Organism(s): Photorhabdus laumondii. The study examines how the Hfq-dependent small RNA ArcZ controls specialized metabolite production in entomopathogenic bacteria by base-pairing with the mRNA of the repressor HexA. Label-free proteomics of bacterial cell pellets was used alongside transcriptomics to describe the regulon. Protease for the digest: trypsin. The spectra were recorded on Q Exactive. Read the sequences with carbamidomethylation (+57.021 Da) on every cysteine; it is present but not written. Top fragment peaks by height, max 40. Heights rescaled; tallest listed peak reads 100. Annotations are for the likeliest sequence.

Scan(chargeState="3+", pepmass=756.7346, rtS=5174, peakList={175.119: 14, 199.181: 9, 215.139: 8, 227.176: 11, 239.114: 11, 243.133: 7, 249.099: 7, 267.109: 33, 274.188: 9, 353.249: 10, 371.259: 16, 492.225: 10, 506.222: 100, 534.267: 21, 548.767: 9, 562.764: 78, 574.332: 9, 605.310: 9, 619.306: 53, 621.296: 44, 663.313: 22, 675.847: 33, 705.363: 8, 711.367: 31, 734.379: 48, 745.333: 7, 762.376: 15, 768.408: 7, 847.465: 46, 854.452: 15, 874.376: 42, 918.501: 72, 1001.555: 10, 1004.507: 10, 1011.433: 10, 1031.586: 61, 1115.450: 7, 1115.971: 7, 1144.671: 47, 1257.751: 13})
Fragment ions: 175.12 (y1), 199.18 (internal-LL-CO), 227.18 (internal-LL), 239.11 (a2), 249.10 (b2-H2O), 267.11 (b2), 506.22 (b8++), 534.27 (y5), 562.76 (b9++), 619.31 (b10++), 621.30 (y6), 675.85 (b11++), 711.37 (b12++), 734.38 (y7), 745.33 (b6), 847.47 (y8), 874.38 (b7), 918.50 (y9), 1011.43 (b8), 1031.59 (y10), 1144.67 (y11), 1257.75 (y12)
Peptide matches: {"HEFMTVEHLLLALLSNSSAR": "99%"}
Mods: none | Theoretical neutral mass: 2267.1732 Da | Error: +3.8 ppm | Intensity explained: 81% | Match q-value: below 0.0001 | Observed mass: 2267.182 Da